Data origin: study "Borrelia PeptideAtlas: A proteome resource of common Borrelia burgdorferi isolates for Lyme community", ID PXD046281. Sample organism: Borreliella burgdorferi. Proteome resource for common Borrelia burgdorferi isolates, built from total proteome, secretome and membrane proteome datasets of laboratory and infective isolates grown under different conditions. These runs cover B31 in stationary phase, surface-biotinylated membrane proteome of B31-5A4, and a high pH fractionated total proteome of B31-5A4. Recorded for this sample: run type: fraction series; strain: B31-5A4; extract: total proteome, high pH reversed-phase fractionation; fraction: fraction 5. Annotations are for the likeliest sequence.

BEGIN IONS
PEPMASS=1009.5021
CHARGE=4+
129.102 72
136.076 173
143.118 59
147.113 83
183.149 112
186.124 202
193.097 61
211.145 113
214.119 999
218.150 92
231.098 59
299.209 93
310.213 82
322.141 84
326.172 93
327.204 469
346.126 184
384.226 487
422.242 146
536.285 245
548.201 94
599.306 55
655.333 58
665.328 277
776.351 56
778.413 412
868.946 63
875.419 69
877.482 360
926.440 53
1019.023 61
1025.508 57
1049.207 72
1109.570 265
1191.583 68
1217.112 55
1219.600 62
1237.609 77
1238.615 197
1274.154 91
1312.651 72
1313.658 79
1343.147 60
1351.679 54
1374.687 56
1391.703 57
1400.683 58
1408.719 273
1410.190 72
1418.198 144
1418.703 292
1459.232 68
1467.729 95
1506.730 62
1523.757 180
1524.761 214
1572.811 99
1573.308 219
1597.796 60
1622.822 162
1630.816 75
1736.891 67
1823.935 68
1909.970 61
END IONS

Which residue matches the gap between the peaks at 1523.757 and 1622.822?
The difference is 99.065, which corresponds to valine (V), residue mass 99.068.

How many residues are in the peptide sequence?
38 amino acid residues.

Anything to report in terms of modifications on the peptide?
The answer is yes: acetylation on the N-terminus.

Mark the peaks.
{"y1": 147.11, "y2": 218.15, "y4": 422.24, "y5": 536.29, "y6": 665.33, "y7": 778.41, "y8": 877.48, "y10": 1109.57, "y11": 1238.62, "y13": 1408.72, "y14": 1523.76, "y15": 1622.82, "y18": 1909.97, "y23++": 1217.11, "y27++": 1418.20, "y28++": 1467.73, "y30++": 1572.81, "y37+++": 1312.65, "b13": 1374.69, "y1-H2O": 129.10, "y13-NH3": 1391.70, "y14-NH3": 1506.73, "y28-NH3++": 1459.23, "internal PI-CO": 183.15, "internal KG": 186.12, "internal PI": 211.15, "internal TE": 231.10, "internal IKG": 299.21, "internal PIV": 310.21, "internal GYT": 322.14, "internal DPI": 326.17, "internal TED": 346.13, "internal PIVSSD": 599.31, "immonium Y": 136.08, "y27++ isotope": 1418.70, "y14 isotope": 1524.76, "y30++ isotope": 1573.31}

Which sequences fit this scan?
(ac)-GILGYTEDPIVSSDIKGNSHSSIVDGLETMVLENGFAK
P(correct): 0.99

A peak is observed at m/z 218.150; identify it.
m/z 218.150: y2, the last 2 residues (AK), charge 1+.

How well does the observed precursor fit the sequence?
The error is -0.9 ppm, given a calculated m/z of 1009.5030.

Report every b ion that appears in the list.
b13.